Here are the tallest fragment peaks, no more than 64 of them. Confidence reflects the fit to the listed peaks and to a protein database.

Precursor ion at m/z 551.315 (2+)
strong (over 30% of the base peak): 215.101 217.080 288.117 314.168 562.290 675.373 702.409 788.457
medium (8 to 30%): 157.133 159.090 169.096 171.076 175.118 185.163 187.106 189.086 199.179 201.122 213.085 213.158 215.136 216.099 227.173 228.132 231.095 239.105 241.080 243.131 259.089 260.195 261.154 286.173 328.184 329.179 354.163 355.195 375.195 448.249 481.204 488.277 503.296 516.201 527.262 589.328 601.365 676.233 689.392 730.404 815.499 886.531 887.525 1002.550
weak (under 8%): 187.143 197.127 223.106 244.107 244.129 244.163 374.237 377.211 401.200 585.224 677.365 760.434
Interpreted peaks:
- 675.37: y(6)
- 788.46: y(7)
- 562.29: y(5)
- 215.10: b(2)
- 314.17: b(3)
- 887.53: y(8)
- 187.11: a(2)
- 175.12: y(1)
- 1002.55: y(9)
- 448.25: y(4)
- 328.18: internal DVL
- 286.17: a(3)
- 377.21: y(3)
Suggested sequence: VDVLLNATTR, 99%
PTMs: none
Calculated monoisotopic mass: 1100.6190 Da
Order not fixed by the main ion series: none

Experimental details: The digestion used trypsin. The spectra were recorded on Q Exactive.